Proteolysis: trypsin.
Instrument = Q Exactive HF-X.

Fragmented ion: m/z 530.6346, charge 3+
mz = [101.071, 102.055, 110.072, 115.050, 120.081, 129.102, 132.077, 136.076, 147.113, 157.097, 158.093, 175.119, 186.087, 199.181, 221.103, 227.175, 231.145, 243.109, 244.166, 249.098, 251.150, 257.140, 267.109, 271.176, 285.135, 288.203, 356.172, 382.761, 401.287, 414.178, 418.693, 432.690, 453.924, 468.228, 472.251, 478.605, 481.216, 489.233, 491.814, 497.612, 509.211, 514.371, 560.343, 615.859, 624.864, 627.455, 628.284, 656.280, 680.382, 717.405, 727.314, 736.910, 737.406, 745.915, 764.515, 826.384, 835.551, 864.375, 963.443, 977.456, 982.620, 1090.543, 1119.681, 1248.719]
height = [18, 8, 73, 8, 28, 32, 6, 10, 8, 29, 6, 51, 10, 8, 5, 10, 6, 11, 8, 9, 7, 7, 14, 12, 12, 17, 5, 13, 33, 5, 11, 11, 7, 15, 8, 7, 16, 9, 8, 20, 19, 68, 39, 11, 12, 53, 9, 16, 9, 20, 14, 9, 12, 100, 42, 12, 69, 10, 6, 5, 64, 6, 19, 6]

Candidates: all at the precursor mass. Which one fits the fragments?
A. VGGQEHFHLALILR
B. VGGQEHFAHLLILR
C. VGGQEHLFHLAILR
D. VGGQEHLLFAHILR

The peptide is VGGQEHFAHLLILR (B). Tally of matched b and y ions: 14 for A, 19 for B, 12 for C and 12 for D.

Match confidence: 99%
Peak annotations:
ion	m/z
y13(2+)	745.915
immonium H	110.072
y7	835.551
y4	514.371
y8	982.620
y5	627.455
y1	175.119
y6	764.515
y9(2+)	560.343
y3	401.287
a2	129.102
b2	157.097
immonium F	120.081
y12(2+)	717.405
y13(3+)	497.612
y9	1119.681
immonium Q	101.071
y2	288.203
EH internal	267.109
y6(2+)	382.761
y13-NH3(2+)	737.406
y10(2+)	624.864
HF internal	285.135
b8	826.384
y2-NH3	271.176
GGQ internal	243.109
y10-H2O(2+)	615.859
GQ internal	186.087
LL internal	227.175
EH-H2O internal	249.098
y13-H2O(2+)	736.910
y11-NH3(2+)	680.382
LL-CO internal	199.181
y8(2+)	491.814
immonium E	102.055
GG internal	115.050
HL internal	251.150
HF-CO internal	257.140
y12(3+)	478.605
y10	1248.719
y1-NH3	158.093
b9	963.443
EHF internal	414.178
HFA internal	356.172